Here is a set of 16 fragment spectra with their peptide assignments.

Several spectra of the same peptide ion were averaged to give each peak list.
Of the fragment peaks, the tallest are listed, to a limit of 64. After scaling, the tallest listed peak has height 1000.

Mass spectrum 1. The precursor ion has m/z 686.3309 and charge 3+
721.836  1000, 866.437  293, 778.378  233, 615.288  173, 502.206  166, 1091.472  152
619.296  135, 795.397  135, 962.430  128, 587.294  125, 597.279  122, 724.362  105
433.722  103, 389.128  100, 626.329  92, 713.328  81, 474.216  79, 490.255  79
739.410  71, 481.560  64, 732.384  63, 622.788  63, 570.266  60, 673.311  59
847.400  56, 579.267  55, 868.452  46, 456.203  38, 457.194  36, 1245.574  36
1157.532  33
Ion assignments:
626.329,y6
739.410,y7
1157.532,y11
579.267,y11^2
622.788,y12^2
673.311,y13^2
721.836,y14^2
778.378,y15^2
389.128,b4
502.206,b5
615.288,b6
570.266,y11-H2O^2
713.328,y14-NH3^2
597.279,b6-H2O
474.216,a5
587.294,a6
Assignment: SEGDLLPTSSTDDLHISGGR
Assignment confidence: high, 90%
Competing matches: none close
Formula: C84H137N25O35

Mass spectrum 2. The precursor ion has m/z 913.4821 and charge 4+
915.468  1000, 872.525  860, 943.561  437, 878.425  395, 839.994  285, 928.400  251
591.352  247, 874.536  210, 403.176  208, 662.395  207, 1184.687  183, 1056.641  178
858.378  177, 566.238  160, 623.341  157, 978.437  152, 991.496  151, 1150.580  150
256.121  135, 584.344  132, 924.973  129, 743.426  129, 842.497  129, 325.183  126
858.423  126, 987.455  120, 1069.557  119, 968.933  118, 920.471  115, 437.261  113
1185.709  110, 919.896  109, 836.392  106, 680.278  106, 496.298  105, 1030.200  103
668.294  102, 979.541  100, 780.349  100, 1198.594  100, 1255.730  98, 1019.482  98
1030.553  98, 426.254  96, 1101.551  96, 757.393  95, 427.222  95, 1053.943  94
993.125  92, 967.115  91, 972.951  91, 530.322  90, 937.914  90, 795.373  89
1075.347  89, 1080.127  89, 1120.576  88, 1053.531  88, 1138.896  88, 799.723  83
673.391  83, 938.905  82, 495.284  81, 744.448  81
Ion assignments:
591.352,y5
662.395,y6
872.525,y8
943.561,y9
1056.641,y10
1184.687,y11
1255.730,y12
839.994,y16^2
403.176,b4
566.238,b5
680.278,b6
836.392,b15^2
584.344,y11-NH3^2
256.121,b3-H2O
928.400,b17-H2O^2
978.437,b18-NH3^2
325.183,internal-PVQ
427.222,internal-QVAQ
495.284,internal-PVQVA
623.341,internal-PVQVAQ
1185.709,y11 13C
Assignment: TTAEYNVDIDHLIADDSVPVQVAQLAPLAPHLPK
Assignment confidence: high, 90%
Competing matches: none close
Formula: C164H260N42O52

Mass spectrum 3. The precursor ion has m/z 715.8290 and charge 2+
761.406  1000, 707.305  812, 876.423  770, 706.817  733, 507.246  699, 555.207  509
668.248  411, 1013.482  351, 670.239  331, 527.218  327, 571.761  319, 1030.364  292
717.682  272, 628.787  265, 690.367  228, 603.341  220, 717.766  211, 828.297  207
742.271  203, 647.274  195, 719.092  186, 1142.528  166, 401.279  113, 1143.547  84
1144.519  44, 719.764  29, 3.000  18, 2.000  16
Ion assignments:
401.279,y3
603.341,y5
690.367,y6
761.406,y7
876.423,y8
1013.482,y9
507.246,y9^2
1142.528,y10
571.761,y10^2
555.207,b5
670.239,b6
828.297,b8
1030.364,b10
527.218,a5
706.817,prec-H2O^2
707.305,prec-NH3^2
1143.547,y10 13C
Assignment: SSNEHDASSDLLR
Assignment confidence: very high, 99%
Competing matches: none close
Formula: C56H91N19O25

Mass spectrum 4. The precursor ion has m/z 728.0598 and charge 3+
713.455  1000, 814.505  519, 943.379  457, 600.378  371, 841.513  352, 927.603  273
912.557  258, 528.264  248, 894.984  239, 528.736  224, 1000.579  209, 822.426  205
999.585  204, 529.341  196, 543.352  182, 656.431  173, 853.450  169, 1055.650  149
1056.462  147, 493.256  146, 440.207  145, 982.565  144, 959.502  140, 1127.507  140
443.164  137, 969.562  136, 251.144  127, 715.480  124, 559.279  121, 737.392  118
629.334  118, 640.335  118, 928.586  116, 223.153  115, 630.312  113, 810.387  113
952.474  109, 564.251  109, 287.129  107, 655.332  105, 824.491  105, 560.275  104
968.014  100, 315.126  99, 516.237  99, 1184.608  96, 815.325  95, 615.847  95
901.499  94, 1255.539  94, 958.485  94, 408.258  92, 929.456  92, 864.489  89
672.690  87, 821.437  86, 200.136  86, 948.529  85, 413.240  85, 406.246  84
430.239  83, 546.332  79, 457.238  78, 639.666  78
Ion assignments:
543.352,y5
656.431,y6
713.455,y7
814.505,y8
927.603,y9
1055.650,y10
443.164,b4
815.325,b8
943.379,b9
1056.462,b10
528.736,b10^2
1127.507,b11
564.251,b11^2
1255.539,b12
315.126,internal-GEQ
Assignment: SSMHVSGEQLAQLTGIAAILR
Assignment confidence: very high, 99%
Competing matches: none close
Formula: C93H160N28O30S

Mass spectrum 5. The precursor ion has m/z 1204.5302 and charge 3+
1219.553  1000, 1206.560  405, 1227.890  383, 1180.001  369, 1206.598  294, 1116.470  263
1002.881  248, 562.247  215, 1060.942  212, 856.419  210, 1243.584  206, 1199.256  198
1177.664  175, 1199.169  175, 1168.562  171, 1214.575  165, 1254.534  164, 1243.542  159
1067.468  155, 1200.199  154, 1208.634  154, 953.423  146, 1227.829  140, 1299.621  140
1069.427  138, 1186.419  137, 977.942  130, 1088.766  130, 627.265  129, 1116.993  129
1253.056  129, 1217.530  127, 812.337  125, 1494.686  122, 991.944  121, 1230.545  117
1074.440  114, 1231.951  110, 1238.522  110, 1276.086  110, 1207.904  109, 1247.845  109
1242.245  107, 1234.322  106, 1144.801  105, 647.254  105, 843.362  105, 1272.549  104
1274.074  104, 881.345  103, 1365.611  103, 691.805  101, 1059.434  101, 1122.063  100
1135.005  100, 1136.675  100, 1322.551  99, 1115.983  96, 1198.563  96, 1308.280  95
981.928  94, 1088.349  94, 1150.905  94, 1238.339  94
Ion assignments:
562.247,y6
953.423,y9
1067.468,y10
627.265,y11^2
1494.686,y13
812.337,b7
1069.427,b10
1243.542,b12
881.345,b17^2
1002.881,b19^2
1059.434,b20^2
1115.983,b21^2
1180.001,b22^2
1219.553,y22-H2O^2
1198.563,prec-H2O^3
Assignment: SAHEQVC[+57.0215]ASVSSDSANMNELLQWNDLYGEGGSR
Assignment confidence: high, 90%
Competing matches: none close
Formula: C148H227N45O57S2

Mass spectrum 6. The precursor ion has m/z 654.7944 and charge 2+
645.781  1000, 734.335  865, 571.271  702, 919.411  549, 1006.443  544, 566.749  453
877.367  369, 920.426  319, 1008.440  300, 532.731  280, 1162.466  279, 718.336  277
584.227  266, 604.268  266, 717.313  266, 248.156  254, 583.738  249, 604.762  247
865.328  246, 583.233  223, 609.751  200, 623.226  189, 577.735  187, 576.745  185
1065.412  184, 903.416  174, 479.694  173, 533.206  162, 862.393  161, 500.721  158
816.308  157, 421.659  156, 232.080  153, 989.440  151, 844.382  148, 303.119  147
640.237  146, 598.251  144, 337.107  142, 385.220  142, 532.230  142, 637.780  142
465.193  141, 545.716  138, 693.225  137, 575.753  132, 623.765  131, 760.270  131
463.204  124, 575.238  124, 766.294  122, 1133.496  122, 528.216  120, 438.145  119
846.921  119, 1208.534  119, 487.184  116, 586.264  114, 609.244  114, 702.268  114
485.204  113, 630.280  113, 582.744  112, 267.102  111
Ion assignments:
248.156,y2
385.220,y3
571.271,y5
734.335,y6
862.393,y7
919.411,y8
1006.443,y9
532.230,y10^2
575.753,y11^2
604.268,y12^2
303.119,b4
575.238,b7
1162.466,b12
717.313,y6-NH3
844.382,y7-H2O
989.440,y9-NH3
1133.496,y11-NH3
566.749,y11-H2O^2
645.781,prec-H2O^2
267.102,internal-EH
487.184,internal-YGEH
604.762,y12^2 13C
920.426,y8 13C
Assignment: TGSGSGQYGEHTK
Assignment confidence: very high, 99%
Competing matches: none close
Formula: C53H81N17O22

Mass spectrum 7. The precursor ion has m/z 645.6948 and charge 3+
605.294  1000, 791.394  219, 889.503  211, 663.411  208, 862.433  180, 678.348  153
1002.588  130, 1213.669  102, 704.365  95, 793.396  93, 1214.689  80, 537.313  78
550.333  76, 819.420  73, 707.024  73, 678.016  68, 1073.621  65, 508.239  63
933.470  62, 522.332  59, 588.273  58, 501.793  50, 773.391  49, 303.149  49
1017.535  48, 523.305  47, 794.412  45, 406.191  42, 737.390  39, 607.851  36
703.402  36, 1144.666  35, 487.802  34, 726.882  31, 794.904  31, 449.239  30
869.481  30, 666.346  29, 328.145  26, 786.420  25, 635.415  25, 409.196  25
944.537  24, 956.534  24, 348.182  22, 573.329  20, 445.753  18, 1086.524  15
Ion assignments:
508.239,y4
605.294,y5
303.149,y5^2
704.365,y6
791.394,y7
862.433,y8
933.470,y9
550.333,b5
663.411,b6
889.503,b8
1002.588,b9
501.793,b9^2
1073.621,b10
537.313,b10^2
1144.666,b11
588.273,y5-NH3
773.391,y7-H2O
1213.669,b12-H2O
522.332,a5
635.415,a6
1214.689,b12-H2O 13C
Assignment: SLVLHLPELAASVPGEFR
Assignment confidence: very high, 99%
Competing matches: none close
Formula: C89H143N23O25

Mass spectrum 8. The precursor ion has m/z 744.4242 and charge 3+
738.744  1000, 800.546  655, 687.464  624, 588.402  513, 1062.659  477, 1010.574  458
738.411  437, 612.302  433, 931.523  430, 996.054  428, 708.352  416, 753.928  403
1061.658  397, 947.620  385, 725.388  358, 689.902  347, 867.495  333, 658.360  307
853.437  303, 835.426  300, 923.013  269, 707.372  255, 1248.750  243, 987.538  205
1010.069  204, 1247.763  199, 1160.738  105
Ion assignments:
588.402,y5
687.464,y6
800.546,y7
947.620,y8
1061.658,y9
1160.738,y10
1247.763,y11
689.902,y12^2
753.928,y13^2
867.495,y15^2
931.523,y16^2
612.302,b5
725.388,b6
853.437,b7
923.013,y16-NH3^2
707.372,b6-H2O
708.352,b6-NH3
835.426,b7-H2O
738.411,prec-H2O^3
738.744,prec-NH3^3
1062.659,y9 13C
1248.750,y11 13C
Assignment: QIQQNIQMSVNFLVSLLKK
Assignment confidence: very high, 99%
Competing matches: none close
Formula: C100H171N27O28S

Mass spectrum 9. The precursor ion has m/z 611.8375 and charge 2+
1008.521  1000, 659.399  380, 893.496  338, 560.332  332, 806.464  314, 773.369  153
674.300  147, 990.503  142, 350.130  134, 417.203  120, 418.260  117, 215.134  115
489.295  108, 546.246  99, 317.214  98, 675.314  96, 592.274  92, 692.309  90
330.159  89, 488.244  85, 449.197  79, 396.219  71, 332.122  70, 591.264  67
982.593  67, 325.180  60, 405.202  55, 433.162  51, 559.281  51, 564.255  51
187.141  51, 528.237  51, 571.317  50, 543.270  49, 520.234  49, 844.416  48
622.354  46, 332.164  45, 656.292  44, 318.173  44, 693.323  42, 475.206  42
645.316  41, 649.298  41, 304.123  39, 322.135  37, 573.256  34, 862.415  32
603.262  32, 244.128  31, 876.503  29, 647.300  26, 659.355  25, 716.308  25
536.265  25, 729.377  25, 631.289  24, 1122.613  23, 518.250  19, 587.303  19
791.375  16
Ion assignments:
317.214,y3
418.260,y4
489.295,y5
560.332,y6
659.399,y7
806.464,y8
893.496,y9
1008.521,y10
215.134,b2
330.159,b3
564.255,b5
990.503,y10-H2O
546.246,b5-H2O
645.316,b6-H2O
187.141,a2
536.265,a5
244.128,internal-AAT
318.173,internal-FVA
332.122,internal-DSF-H2O
350.130,internal-DSF
405.202,internal-SFVA
449.197,internal-DSFV
Assignment: TIDSFVAATVAK
Assignment confidence: very high, 99%
Competing matches: none close
Formula: C55H91N13O18

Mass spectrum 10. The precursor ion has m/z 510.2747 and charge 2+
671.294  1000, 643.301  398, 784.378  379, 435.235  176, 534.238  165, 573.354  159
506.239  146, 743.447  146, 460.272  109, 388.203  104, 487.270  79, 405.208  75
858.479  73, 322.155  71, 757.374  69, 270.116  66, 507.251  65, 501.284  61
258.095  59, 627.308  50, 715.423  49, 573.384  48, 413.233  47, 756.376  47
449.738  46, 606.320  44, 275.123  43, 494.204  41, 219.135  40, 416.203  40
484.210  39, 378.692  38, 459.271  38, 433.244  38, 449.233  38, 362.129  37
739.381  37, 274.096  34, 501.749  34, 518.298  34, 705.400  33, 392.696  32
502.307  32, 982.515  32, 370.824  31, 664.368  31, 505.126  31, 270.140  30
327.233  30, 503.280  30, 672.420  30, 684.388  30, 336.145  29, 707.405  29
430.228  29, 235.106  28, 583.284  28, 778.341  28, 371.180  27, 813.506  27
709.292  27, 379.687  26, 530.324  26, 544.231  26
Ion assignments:
219.135,y2
606.320,y5
705.400,y6
534.238,b4-NH3
671.294,b5-NH3
336.145,b5-NH3^2
784.378,b6-NH3
392.696,b6-NH3^2
449.233,b7-NH3^2
501.284,prec-H2O^2
501.749,prec-NH3^2
388.203,internal-HHL
487.270,internal-VHHL
Assignment: QWVHHLLS
Assignment confidence: high, 90%
Competing matches: none close
Formula: C48H70N14O11

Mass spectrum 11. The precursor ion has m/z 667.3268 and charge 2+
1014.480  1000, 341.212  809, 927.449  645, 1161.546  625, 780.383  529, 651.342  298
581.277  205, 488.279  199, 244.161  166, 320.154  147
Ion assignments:
244.161,y2
341.212,y3
488.279,y4
651.342,y5
780.383,y6
927.449,y7
1014.480,y8
1161.546,y9
581.277,y9^2
320.154,b3
Assignment: TAFSFEYFPPK
Assignment confidence: very high, 99%
Competing matches: none close
Formula: C67H88N12O17 | Species: Zea mays

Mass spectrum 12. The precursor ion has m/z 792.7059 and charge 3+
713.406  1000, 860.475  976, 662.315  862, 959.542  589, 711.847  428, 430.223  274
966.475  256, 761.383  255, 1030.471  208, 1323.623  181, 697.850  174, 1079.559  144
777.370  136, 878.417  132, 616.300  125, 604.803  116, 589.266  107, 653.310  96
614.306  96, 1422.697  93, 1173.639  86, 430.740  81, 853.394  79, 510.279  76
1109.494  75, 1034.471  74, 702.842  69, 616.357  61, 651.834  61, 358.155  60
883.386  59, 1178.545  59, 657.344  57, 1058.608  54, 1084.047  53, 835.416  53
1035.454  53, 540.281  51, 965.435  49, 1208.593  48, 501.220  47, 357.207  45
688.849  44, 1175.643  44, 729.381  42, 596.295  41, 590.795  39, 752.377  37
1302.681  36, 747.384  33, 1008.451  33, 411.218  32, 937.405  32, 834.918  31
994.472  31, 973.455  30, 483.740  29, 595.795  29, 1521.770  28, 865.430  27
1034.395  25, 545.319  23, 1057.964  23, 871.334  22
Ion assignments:
430.223,y4
616.300,y5
729.381,y6
973.455,y8
1030.471,y9
589.266,y10^2
1109.494,y19^2
501.220,b5
614.306,b6
777.370,b7
878.417,b8
965.435,b9
596.295,b6-H2O
1034.471,b10-H2O
1035.454,b10-NH3
Assignment: TGDQVLYTSSFFGDELWPADK
Assignment confidence: very high, 99%
Competing matches: none close
Formula: C109H154N24O36

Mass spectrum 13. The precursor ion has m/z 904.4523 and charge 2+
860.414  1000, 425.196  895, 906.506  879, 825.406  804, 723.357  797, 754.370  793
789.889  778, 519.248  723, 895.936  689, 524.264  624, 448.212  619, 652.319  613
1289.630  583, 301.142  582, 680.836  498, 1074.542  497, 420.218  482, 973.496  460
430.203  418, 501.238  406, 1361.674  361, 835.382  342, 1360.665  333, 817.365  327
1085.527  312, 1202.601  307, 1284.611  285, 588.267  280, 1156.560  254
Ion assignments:
425.196,y3
524.264,y4
652.319,y5
723.357,y6
860.414,y7
973.496,y8
1074.542,y9
1202.601,y10
1289.630,y11
1360.665,y12
680.836,y12^2
754.370,y13^2
789.889,y14^2
825.406,y15^2
301.142,b4
448.212,b5
519.248,b6
835.382,b9
1085.527,b11
1156.560,b12
1284.611,b13
430.203,b5-H2O
501.238,b6-H2O
588.267,b7-H2O
817.365,b9-H2O
420.218,a5
1361.674,y12 13C
Assignment: SAAAFASQTLHAQVYDK
Assignment confidence: very high, 99%
Competing matches: none close
Formula: C80H122N22O26

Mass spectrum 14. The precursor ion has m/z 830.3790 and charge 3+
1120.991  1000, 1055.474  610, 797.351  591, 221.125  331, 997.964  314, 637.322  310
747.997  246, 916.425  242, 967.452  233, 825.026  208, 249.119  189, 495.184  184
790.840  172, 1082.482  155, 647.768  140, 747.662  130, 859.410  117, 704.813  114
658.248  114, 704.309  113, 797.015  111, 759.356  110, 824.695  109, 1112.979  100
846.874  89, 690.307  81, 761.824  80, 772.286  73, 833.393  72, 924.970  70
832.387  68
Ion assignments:
637.322,y5
797.351,y6
967.452,y8
1082.482,y9
759.356,y13^2
859.410,y15^2
916.425,y16^2
997.964,y17^2
1055.474,y18^2
1120.991,y19^2
747.662,y19^3
249.119,b2
495.184,b4
658.248,b5
772.286,b6
647.768,b11^2
704.309,b12^2
761.824,b13^2
846.874,b15^2
221.125,a2
824.695,prec-NH3^3
704.813,b12^2 13C
747.997,y19^3 13C
825.026,prec-NH3^3 13C
Assignment: TFMDYNSINHALDGIC[+57.0215]GLYER
Assignment confidence: very high, 99%
Competing matches: none close
Formula: C108H161N29O35S2

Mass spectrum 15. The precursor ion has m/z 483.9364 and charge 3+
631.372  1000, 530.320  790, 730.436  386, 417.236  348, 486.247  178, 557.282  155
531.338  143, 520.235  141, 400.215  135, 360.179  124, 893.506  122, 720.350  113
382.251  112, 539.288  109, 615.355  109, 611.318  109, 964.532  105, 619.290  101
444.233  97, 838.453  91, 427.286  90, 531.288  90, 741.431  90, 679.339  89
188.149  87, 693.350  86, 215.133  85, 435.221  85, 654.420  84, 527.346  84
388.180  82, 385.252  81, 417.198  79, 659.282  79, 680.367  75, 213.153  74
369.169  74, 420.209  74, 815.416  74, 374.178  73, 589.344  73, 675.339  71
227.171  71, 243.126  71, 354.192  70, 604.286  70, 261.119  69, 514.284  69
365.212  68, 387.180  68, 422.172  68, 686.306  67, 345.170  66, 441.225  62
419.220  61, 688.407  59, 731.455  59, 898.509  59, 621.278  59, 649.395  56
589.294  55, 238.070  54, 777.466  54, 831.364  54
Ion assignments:
417.236,y3
530.320,y4
631.372,y5
730.436,y6
893.506,y7
964.532,y8
387.180,b4
486.247,b5
557.282,b6
720.350,b7
400.215,y3-NH3
369.169,b4-H2O
539.288,b6-H2O
215.133,internal-TI
227.171,internal-IL
243.126,internal-LE
427.286,internal-VTIL
435.221,internal-AYVT
Assignment: SLADVAYVTILER
Assignment confidence: very high, 99%
Competing matches: none close
Formula: C65H108N16O21 | Species: Zea mays

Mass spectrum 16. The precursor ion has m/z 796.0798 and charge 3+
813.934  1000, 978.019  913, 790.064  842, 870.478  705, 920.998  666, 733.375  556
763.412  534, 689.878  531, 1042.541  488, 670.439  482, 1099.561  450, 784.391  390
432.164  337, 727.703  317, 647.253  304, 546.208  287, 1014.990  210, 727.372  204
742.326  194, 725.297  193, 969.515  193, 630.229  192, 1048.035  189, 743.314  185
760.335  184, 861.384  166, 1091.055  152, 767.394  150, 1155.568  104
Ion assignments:
670.439,y6
689.878,y13^2
763.412,y14^2
813.934,y15^2
870.478,y16^2
920.998,y17^2
978.019,y18^2
1042.541,y19^2
1099.561,y20^2
733.375,y20^3
432.164,b4
546.208,b5
647.253,b6
760.335,b7
861.384,b8
969.515,y18-NH3^2
1091.055,y20-NH3^2
630.229,b6-NH3
742.326,b7-H2O
743.314,b7-NH3
790.064,prec-H2O^3
Assignment: STNENTLTFGGQHTLDPLTVLK
Assignment confidence: high, 90%
Competing matches: none close
Formula: C104H168N28O36

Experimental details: Sample from Zea mays. Fragmentation type: CID.